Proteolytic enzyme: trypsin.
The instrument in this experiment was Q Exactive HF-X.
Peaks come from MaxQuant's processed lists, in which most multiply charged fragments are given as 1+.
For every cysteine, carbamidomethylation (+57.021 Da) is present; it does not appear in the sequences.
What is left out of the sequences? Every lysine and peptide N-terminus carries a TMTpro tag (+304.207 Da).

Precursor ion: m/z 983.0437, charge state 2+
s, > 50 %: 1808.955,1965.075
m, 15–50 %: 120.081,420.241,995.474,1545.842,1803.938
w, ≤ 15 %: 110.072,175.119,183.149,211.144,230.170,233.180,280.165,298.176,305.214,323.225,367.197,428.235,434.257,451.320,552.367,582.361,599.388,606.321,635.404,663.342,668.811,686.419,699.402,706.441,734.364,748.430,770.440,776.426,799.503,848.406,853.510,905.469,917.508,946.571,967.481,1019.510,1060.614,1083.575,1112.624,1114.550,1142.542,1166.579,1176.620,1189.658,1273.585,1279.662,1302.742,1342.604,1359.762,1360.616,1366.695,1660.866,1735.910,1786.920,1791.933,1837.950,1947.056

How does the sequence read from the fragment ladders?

A precursor at m/z 983.0437 with charge 2+ means a neutral mass of 1964.073 Da.

y ladder, starting at 19.018 for water plus a proton, read from the C-terminus:
y1 175.119: +156.101 = R
y(n) 599.388: +424.269 = a stretch that the mass alone does not identify
y(n) 686.419: +87.031 = S
y(n) 799.503: +113.084 = L/I
y(n) 946.571: +147.068 = F
y(n) 1060.614: +114.043 = N
y(n) 1189.658: +129.044 = E
y(n) 1302.742: +113.084 = L/I
y(n) 1359.762: +57.020 = G
y(n) 1545.842: +186.080 = W
Difference between MH+ and the last y ion: 419.24 = D with the terminal +304.21

From a start of one proton (1.007), the b ions read from the N-terminal end:
b1 420.241: +419.234 = D with the terminal +304.21
b2 606.321: +186.080 = W
b3 663.342: +57.021 = G
b4 776.426: +113.084 = L/I
b5 905.469: +129.043 = E
b6 1019.510: +114.041 = N
b7 1166.579: +147.069 = F
b8 1279.662: +113.083 = L/I
b9 1366.695: +87.033 = S

The steps fix DWGLENFLS[424.269 Da]R, where a mass stands for residues that they leave open. Mass does not tell L from I, so L stands for either.

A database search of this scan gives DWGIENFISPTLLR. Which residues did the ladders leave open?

424.269 Da is PTLL, whose residues add up to 424.269.
Total: 1964.069 Da calculated, 1964.073 Da from the precursor.

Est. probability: 0.99
Fragment matches:
mz,ion
120.081,imm F
175.119,y1
280.165,internal ISP-H2O
298.176,internal ISP
305.214,intact tag
420.241,b1
582.361,y5-NH3
599.388,y5
606.321,b2
663.342,b3
686.419,y6
748.430,a4
776.426,b4
799.503,y7
905.469,b5
946.571,y8
1019.510,b6
1060.614,y9
1166.579,b7
1189.658,y10
1279.662,b8
1302.742,y11
1359.762,y12
1366.695,b9
1545.842,y13
1660.866,b12-NH3
1965.075,p